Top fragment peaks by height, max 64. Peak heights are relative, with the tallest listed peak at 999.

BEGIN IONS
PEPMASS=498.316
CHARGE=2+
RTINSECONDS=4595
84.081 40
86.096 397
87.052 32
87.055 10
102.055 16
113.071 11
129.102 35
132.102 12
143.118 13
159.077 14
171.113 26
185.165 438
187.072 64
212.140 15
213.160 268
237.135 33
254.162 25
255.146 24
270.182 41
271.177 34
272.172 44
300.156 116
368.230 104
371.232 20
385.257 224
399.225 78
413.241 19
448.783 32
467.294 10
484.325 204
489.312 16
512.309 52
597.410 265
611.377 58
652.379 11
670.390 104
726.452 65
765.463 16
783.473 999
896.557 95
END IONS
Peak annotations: imm(L/I) = 86.096 | imm(E) = 102.055 | y1 = 132.102 | internal LG-CO = 143.118 | internal GE-CO = 159.077 | internal LG = 171.113 | a2 = 185.165 | internal GE = 187.072 | b2 = 213.160 | internal PR = 254.162 | b3 = 270.182 | y2-NH3 = 271.177 | internal LGE = 300.156 | y3-NH3 = 368.230 | a4 = 371.232 | y3 = 385.257 | b4 = 399.225 | internal LGEL = 413.241 | y8++ = 448.783 | y4-NH3 = 467.294 | y4 = 484.325 | prec-H2O++ = 489.312 | b5 = 512.309 | y5 = 597.410 | b6 = 611.377 | y6 = 726.452 | y7-H2O = 765.463 | y7 = 783.473 | y8 = 896.557
Sequence: VLGELVPRL
Assignment confidence: 0.99
Modified residues: none
Chemical formula: C46H82N12O12
Theoretical neutral mass: 994.6175 Da
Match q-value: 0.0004
Order taken from the database: P7-R8

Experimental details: Sample from Homo sapiens. Sample conditions: run type: fraction series; strain: SK-N-MC expressing HLA-A*02:01; material: cells; health: Ewing sarcoma; treatment: interferon gamma; dose: 100 IU/mL; time: 24 h; extract: HLA class I peptides (bb7.2 immunoprecipitation); fraction: 8. Data were acquired on peptides that had not been treated with a protease. Instrument: Orbitrap Fusion (fragmentation by HCD).